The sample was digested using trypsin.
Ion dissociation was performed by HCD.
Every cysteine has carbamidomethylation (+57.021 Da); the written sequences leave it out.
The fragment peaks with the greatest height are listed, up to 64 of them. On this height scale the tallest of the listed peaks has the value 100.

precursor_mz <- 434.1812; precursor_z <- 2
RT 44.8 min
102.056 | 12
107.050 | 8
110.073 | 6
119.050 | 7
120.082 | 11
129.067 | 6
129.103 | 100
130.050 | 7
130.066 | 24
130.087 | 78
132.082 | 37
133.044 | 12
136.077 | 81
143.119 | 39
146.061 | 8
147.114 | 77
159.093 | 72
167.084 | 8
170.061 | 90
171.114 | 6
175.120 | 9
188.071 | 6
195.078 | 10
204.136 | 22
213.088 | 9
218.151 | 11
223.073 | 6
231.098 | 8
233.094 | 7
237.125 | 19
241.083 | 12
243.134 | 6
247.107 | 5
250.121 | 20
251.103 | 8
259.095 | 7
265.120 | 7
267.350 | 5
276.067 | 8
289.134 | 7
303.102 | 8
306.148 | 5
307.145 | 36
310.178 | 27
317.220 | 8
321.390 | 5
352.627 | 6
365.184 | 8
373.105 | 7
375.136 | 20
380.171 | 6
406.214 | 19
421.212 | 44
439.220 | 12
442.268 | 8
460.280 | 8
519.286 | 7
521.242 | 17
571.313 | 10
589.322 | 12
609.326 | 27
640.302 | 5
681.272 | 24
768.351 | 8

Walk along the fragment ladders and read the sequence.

The neutral mass of the precursor (m/z 434.1812, 2+) is 866.348 Da.

Starting from water plus a proton (19.018), the y series reads from the C-terminus:
y1 147.114: +128.096 = K
y2 307.145: +160.031 = C(+57.02)
y3 406.214: +99.069 = V
y4 521.242: +115.028 = D
y5 681.272: +160.030 = C(+57.02)
From the final y ion to the whole peptide (MH+): 186.08 = W

The matched sequence, WCDVCK, has a theoretical mass of 866.341 Da.

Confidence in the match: 0.99
Labelled peaks: 129.10 = y1-H2O | 130.09 = y1-NH3 | 147.11 = y1 | 159.09 = imm(W) | 307.15 = y2 | 681.27 = y5 | 375.14 = int CDV | 406.21 = y3 | 521.24 = y4 | 133.04 = imm(C(cam)) | 289.13 = y2-H2O